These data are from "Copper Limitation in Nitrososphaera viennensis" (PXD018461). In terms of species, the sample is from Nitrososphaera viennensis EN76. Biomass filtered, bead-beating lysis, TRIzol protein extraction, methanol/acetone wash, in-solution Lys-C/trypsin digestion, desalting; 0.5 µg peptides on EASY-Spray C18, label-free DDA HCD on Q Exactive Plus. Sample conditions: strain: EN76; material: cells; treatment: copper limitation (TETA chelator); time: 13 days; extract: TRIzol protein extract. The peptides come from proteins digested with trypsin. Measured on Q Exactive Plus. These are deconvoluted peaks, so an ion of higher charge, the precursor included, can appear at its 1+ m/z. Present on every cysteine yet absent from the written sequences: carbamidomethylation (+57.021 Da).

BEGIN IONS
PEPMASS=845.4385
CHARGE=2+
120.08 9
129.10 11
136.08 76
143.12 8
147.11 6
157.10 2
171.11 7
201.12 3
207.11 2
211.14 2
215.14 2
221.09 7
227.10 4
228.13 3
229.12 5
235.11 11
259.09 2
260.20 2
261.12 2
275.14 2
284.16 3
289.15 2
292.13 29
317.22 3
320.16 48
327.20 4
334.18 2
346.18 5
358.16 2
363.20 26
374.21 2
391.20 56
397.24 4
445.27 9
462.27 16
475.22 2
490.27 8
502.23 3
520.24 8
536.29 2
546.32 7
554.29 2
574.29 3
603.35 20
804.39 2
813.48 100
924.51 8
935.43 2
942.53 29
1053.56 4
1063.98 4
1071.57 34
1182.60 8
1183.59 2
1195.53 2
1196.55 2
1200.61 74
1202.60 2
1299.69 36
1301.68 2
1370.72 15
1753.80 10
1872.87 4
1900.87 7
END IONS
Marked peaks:
* 813.48 = y9
* 136.08 = Imm-Y
* 1200.61 = y12
* 391.20 = b4
* 320.16 = b3
* 1299.69 = y13
* 1071.57 = y11
* 942.53 = y10
* 292.13 = internal GYA
* 363.20 = a4
* 603.35 = y7
* 462.27 = a5
* 1370.72 = y14
* 129.10 = a2
* 235.11 = internal YA
* 445.27 = y5
* 1182.60 = y12-H2O
* 924.51 = y10-H2O
* 490.27 = b5
* 143.12 = internal AV-CO
* 221.09 = internal GY
* 171.11 = internal AV
* 546.32 = y6
* 147.11 = y1
* 229.12 = internal VE
* 1053.56 = y11-H2O
* 227.10 = internal EP
* 201.12 = internal VE-CO
* 157.10 = b2
* 259.09 = internal EE
* 207.11 = internal YA-CO
* 260.20 = y2
* 211.14 = internal PL
* 1183.59 = y12-NH3
* 358.16 = internal VEE
* 334.18 = internal YAV
* 536.29 = y11++
Call: VGYAVEEEPLGTGGALK [99%]
PTMs: none; Elemental formula: C75H120N18O26; Monoisotopic mass: 1688.8621 Da; Cleavages seen: 12 of 16